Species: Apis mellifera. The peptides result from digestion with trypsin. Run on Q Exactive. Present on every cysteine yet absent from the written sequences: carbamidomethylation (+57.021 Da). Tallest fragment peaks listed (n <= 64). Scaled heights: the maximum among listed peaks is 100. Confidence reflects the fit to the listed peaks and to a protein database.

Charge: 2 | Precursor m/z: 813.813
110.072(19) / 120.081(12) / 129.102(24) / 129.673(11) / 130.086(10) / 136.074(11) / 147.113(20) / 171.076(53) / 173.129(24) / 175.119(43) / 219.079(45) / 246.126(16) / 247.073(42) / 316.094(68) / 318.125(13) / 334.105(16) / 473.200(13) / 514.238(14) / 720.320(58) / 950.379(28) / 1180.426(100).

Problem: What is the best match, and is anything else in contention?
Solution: DMSIDDDDTEWER
ID confidence: near certain, 99%
Other candidates: none found

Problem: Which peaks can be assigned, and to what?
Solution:
175.119 y1
219.079 a2
247.073 b2
316.094 b3-H2O
334.105 b3
720.320 y5
950.379 y7
1180.426 y9

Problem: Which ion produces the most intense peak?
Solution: m/z 1180.426 = y9; the last 9 residues (DDDDTEWER), charge 1+.

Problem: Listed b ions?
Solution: b2 and b3.

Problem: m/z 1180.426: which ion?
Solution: m/z 1180.426 corresponds to y9, i.e. the last 9 residues (DDDDTEWER), charge 1+.